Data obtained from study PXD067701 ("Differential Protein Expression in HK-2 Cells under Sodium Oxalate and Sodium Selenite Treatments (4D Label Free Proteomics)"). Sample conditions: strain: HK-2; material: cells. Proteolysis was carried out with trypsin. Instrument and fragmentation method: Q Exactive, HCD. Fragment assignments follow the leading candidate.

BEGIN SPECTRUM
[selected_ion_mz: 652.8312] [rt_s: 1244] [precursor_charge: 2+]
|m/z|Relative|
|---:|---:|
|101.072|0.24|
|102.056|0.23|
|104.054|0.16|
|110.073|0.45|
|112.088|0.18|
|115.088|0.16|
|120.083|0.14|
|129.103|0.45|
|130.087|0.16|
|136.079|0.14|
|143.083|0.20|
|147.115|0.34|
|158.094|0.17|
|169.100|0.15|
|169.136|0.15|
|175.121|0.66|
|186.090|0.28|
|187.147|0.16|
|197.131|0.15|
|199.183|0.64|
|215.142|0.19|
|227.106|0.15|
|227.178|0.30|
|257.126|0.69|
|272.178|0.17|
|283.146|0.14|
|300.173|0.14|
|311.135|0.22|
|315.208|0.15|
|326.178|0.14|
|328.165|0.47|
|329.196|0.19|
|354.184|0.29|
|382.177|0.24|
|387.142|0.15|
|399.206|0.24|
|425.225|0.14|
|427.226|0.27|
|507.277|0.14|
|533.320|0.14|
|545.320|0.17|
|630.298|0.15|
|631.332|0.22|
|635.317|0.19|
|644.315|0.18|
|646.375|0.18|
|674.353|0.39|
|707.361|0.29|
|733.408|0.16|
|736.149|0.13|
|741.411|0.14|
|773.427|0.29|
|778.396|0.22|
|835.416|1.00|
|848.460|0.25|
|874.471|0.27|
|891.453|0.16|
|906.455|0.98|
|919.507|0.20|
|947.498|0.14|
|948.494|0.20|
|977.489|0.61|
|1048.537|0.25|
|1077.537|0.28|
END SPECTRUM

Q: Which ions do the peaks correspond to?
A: 102.056 immonium E; 112.088 immonium R-NH3; 115.088 a2; 120.083 immonium F; 143.083 b2; 158.094 y1-NH3; 175.121 y1; 186.090 int(AN); 257.126 b3; 300.173 a4; 311.135 b4-NH3; 328.165 b4; 382.177 b5-NH3; 399.206 b5; 507.277 y4; 644.315 parent-NH3++; 707.361 y6; 778.396 y7; 835.416 y8; 906.455 y9; 977.489 y10; 1048.537 y11

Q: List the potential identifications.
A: {"AANAAAGAAENAFR": "very strong, 99%"}

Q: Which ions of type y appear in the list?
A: y1, y4, y6, y7, y8, y9, y10 and y11.

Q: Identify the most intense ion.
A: The ion observed at m/z 835.416 is y8. It represents the last 8 residues (GAAENAFR), charge 1+.

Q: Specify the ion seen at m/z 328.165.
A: m/z 328.165 corresponds to b4, i.e. the first 4 residues (AANA), charge 1+.

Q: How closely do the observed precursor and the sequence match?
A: theoretical_mz=652.8207; error=+16.0 ppm.